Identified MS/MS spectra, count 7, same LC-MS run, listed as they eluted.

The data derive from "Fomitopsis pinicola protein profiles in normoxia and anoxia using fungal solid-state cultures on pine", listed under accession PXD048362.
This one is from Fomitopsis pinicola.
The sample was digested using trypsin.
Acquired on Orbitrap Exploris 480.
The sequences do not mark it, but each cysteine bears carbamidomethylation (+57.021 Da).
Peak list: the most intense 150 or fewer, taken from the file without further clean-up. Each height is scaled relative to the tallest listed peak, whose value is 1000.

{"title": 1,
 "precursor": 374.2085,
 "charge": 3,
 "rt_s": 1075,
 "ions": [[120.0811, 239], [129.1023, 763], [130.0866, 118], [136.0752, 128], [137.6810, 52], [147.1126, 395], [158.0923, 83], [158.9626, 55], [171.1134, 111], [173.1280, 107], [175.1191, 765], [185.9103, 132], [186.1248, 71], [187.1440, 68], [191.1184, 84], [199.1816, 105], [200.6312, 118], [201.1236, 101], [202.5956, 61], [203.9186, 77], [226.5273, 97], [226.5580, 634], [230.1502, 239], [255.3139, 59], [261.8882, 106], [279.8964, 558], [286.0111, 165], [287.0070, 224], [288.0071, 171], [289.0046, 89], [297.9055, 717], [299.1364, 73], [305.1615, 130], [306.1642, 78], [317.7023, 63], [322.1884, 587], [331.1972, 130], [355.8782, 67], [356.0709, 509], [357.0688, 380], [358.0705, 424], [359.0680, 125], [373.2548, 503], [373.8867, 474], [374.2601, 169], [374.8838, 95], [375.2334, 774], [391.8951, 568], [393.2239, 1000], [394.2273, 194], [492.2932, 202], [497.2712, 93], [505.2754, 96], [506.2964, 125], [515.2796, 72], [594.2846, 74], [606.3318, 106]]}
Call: TKTPSNVAFR 99%
Mods: none
Mass error: +0.0 ppm
Backbone bonds with an ion: 7 of 9
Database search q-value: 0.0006
Fragment matches: 120.08 is Imm-F | 158.09 is y1-NH3+ | 175.12 is y1+ | 230.15 is b2+ | 299.14 is int PSN | 305.16 is y2-NH3+ | 322.19 is y2+ | 331.20 is b3+ | 393.22 is y3+ | 394.23 is y3+ iso1 | 492.29 is y4+ | 497.27 is b5-H2O+ | 515.28 is b5+ | 606.33 is y5+

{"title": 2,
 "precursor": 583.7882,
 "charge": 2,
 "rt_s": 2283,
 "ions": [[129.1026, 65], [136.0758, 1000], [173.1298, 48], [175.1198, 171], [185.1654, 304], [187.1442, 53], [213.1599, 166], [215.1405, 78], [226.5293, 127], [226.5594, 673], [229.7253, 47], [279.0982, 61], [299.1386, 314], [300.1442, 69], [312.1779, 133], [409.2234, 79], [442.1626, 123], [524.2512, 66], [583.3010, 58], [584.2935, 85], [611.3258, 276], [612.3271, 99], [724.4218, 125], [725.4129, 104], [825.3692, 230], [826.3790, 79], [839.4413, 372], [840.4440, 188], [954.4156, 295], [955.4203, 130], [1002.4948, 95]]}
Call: VLETAEDFSR 95%
Mods: none
Mass error: +0.3 ppm
Backbone bonds with an ion: 5 of 9
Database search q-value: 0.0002
Fragment matches: 175.12 is y1+ | 185.17 is a2+ | 213.16 is b2+ | 409.22 is y3+ | 524.25 is y4+ | 825.37 is y7+ | 826.38 is y7+ iso1 | 954.42 is y8+ | 955.42 is y8+ iso1

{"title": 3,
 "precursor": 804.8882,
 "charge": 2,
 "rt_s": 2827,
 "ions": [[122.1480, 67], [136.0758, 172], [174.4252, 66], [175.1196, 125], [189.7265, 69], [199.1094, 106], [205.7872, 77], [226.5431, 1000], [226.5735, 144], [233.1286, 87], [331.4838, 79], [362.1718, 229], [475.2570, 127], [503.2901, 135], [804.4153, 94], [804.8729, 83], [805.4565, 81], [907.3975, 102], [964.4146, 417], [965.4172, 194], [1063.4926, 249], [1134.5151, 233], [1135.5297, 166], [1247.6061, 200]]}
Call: TPYLAVGCEDQTVR 99%
Mods: only the fixed ones
Mass error: +0.3 ppm
Backbone bonds with an ion: 8 of 13
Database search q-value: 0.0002
Fragment matches: 136.08 is Imm-Y | 175.12 is y1+ | 199.11 is b2+ | 362.17 is b3+ | 475.26 is b4+ | 503.29 is y4+ | 907.40 is y7+ | 964.41 is y8+ | 965.42 is y8+ iso1 | 1063.49 is y9+ | 1134.52 is y10+ | 1247.61 is y11+

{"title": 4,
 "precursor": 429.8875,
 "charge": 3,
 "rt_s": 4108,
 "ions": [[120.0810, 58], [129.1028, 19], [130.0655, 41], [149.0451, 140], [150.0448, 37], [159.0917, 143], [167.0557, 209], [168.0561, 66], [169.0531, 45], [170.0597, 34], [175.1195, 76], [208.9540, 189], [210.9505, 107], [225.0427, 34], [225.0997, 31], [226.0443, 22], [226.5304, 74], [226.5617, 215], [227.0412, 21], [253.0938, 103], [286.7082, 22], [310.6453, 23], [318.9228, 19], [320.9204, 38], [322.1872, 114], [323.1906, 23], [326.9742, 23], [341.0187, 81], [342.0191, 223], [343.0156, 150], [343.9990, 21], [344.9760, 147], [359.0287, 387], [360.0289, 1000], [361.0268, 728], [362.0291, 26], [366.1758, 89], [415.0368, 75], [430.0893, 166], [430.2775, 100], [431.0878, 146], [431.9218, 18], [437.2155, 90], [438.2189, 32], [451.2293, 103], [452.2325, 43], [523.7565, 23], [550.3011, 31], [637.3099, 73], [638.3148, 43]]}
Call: DHLALTWEFR 99%
Mods: none
Mass error: -0.1 ppm
Backbone bonds with an ion: 8 of 9
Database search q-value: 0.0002
Fragment matches: 120.08 is Imm-F | 159.09 is Imm-W | 175.12 is y1+ | 225.10 is a2+ | 253.09 is b2+ | 310.65 is y4-NH3++ | 322.19 is y2+ | 323.19 is y2+ iso1 | 366.18 is b3+ | 437.22 is b4+ | 438.22 is b4+ iso1 | 451.23 is y3+ | 452.23 is y3+ iso1 | 550.30 is b5+ | 637.31 is y4+ | 638.31 is y4+ iso1

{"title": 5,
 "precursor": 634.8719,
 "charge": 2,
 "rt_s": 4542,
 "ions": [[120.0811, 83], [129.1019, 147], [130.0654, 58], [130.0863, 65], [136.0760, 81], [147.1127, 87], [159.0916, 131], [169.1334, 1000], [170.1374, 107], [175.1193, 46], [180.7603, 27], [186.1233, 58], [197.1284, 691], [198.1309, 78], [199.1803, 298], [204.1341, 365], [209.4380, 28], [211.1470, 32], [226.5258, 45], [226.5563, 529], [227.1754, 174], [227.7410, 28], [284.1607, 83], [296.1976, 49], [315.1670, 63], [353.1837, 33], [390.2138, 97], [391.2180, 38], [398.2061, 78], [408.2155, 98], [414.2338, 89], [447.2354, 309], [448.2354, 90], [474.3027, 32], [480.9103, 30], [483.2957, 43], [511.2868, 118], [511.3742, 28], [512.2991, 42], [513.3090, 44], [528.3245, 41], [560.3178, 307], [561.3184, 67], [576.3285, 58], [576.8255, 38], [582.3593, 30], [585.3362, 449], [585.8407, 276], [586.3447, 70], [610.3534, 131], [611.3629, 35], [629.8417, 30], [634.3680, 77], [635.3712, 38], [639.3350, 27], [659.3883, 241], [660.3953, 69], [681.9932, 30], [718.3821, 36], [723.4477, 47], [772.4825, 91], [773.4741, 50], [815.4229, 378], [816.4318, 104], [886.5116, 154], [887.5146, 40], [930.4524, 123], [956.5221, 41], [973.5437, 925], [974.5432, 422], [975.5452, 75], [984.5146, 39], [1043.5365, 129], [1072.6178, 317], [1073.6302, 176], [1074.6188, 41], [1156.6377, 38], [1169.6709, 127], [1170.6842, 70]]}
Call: VPVSNLVLGWGK 99%
Mods: none
Mass error: +0.3 ppm
Backbone bonds with an ion: 10 of 11
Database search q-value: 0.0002
Fragment matches: 129.10 is y1-H2O+ | 130.09 is y1-NH3+ | 147.11 is y1+ | 159.09 is Imm-W | 169.13 is a2+ | 170.14 is a2+ iso1 | 186.12 is y2-H2O+ | 197.13 is b2+ | 198.13 is b2+ iso1 | 204.13 is y2+ | 284.16 is int PVS | 296.20 is b3+ | 315.17 is int SNL | 390.21 is y3+ | 391.22 is y3+ iso1 | 398.21 is int PVSN | 414.23 is int VSNL | 447.24 is y4+ | 448.24 is y4+ iso1 | 511.29 is int PVSNL | 560.32 is y5+ | 561.32 is y5+ iso1 | 576.33 is y11-H2O++ | 576.83 is y11-H2O++ iso1 | 582.36 is a6+ | 585.34 is y11++ | 585.84 is y11++ iso1 | 586.34 is y11++ iso2 | 610.35 is b6+ | 659.39 is y6+ | 660.40 is y6+ iso1 | 886.51 is y8+ | 887.51 is y8+ iso1 | 956.52 is y9-NH3+ | 973.54 is y9+ | 974.54 is y9+ iso1 | 975.55 is y9+ iso2 | 1072.62 is y10+ | 1073.63 is y10+ iso1 | 1169.67 is y11+ | 1170.68 is y11+ iso1
Probably co-isolated: LLLDPEDVSLR, 2+, precursor 635.36. Ions: 175.12 is y1+ | 227.18 is b2+ | 474.30 is y4+ | 815.42 is y7+ | 930.45 is y8+ | 1043.54 is y9+

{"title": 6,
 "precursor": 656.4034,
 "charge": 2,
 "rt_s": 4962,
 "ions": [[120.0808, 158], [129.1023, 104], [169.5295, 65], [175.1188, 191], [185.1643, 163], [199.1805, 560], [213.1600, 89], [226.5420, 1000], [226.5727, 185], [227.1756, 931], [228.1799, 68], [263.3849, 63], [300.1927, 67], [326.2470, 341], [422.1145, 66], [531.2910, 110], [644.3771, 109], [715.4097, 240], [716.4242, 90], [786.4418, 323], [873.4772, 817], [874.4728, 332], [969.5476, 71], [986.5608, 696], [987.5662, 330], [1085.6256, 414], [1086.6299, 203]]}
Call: LLVLSAALQIDR 99%
Mods: none
Mass error: +0.0 ppm
Backbone bonds with an ion: 8 of 11
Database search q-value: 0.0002
Fragment matches: 175.12 is y1+ | 185.16 is int LV-CO | 199.18 is a2+ | 213.16 is int LV | 227.18 is b2+ | 228.18 is b2+ iso1 | 300.19 is int VLS | 326.25 is b3+ | 531.29 is y4+ | 644.38 is y5+ | 715.41 is y6+ | 786.44 is y7+ | 873.48 is y8+ | 874.47 is y8+ iso1 | 969.55 is y9-NH3+ | 986.56 is y9+ | 987.57 is y9+ iso1 | 1085.63 is y10+ | 1086.63 is y10+ iso1

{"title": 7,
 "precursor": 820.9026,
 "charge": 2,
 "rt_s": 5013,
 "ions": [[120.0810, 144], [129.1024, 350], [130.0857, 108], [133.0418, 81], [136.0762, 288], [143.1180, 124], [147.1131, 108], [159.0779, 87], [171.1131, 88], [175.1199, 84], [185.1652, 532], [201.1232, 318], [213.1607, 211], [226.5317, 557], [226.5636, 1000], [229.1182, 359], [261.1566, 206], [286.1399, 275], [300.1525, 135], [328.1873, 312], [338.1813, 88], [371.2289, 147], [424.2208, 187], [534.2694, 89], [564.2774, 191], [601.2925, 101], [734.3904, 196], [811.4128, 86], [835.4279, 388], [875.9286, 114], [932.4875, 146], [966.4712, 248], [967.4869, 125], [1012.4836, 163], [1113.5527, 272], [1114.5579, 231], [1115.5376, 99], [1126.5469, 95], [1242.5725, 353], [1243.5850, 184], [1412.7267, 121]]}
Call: VEGIEFMTGLPEYR 99%
Mods: none
Mass error: -0.6 ppm
Backbone bonds with an ion: 10 of 13
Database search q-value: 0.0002
Fragment matches: 120.08 is Imm-F | 136.08 is Imm-Y | 175.12 is y1+ | 201.12 is a2+ | 229.12 is b2+ | 286.14 is b3+ | 338.18 is y2+ | 564.28 is y4+ | 734.39 is y6+ | 835.43 is y7+ | 966.47 is y8+ | 1113.55 is y9+ | 1114.56 is y9+ iso1 | 1242.57 is y10+ | 1243.59 is y10+ iso1